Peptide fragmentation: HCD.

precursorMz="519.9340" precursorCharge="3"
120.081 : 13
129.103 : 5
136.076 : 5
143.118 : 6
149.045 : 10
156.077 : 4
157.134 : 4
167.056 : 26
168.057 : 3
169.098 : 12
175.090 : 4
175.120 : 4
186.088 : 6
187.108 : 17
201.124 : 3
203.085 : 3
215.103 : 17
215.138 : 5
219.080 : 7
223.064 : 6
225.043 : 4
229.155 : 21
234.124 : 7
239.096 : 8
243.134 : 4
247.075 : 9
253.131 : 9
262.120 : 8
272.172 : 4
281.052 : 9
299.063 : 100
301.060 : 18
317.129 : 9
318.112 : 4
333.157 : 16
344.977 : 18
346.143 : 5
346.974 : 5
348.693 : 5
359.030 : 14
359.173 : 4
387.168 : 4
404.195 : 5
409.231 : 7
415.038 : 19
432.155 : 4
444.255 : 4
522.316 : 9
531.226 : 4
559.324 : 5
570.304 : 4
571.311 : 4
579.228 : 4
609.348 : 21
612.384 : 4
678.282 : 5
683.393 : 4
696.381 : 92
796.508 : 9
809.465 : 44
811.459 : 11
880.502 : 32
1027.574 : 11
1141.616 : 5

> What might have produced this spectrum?
#1 VDMANFAISSIRPH | 0.99

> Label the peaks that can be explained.
y6 (696.38), y7 (809.47), y8 (880.50), y5 (609.35), b2 (215.10), a2 (187.11), int ANF (333.16), imm F (120.08), y9 (1027.57), y2 (253.13), int MAN (317.13), y4 (522.32), int DM (247.08), int NF (262.12), y3 (409.23), int NF-CO (234.12), int DM-CO (219.08), int AN (186.09), int ANFA (404.20), y10 (1141.62), y6++ (348.69), b3 (346.14), int SSIR (444.26), int DMA (318.11), int MA-CO (175.09), int DMAN (432.16), y10++ (571.31), y1 (156.08), b5 (531.23), int MA (203.09), int IS (201.12)

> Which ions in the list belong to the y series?
y1, y2, y3, y4, y5, y6, y7, y8, y9 and y10.

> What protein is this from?
T-complex protein 11-like protein 1 (TCP11L1, Q9NUJ3), residues 224 to 237.